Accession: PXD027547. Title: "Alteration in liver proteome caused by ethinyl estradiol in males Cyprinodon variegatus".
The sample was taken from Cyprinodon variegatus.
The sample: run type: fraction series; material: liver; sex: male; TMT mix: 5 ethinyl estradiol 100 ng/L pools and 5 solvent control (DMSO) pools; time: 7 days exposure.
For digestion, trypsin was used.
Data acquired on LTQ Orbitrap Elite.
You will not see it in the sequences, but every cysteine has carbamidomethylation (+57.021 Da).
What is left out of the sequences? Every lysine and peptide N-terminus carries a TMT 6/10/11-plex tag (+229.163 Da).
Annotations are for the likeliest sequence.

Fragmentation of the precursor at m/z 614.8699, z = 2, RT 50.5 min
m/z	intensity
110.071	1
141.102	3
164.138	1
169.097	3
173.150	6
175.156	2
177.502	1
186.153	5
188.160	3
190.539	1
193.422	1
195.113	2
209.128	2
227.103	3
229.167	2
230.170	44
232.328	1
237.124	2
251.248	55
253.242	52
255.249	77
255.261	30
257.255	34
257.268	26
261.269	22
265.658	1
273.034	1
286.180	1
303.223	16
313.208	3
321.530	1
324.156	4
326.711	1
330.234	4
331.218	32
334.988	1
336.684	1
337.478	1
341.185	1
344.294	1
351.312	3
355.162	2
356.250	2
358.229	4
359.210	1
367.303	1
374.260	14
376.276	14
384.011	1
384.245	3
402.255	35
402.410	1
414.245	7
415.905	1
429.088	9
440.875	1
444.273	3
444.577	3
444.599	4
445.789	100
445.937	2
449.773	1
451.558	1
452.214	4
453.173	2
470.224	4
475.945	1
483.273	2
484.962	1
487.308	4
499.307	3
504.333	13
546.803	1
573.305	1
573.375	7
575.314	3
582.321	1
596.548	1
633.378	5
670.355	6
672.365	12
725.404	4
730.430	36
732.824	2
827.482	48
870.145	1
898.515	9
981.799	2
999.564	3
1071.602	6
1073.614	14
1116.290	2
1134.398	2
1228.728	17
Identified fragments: 376.276 -> y1; 504.333 -> y2; 633.378 -> y3; 730.430 -> y4; 827.482 -> y5; 414.245 -> y5²⁺; 898.515 -> y6; 331.218 -> b1; 402.255 -> b2; 499.307 -> b3; 725.404 -> b5; 487.308 -> y2-NH3; 384.245 -> b2-H2O; 303.223 -> a1; 374.260 -> a2; 1228.728 -> parent; 324.156 -> internal PPE; 355.162 -> internal PEQ; 452.214 -> internal PPEQ; 230.170 -> whole tag
Suggested sequence: TAPPEQK
Confidence: secure, 99%
Mods: only the fixed ones
Theoretical neutral mass: 1227.7229 Da
Error: +1.9 ppm
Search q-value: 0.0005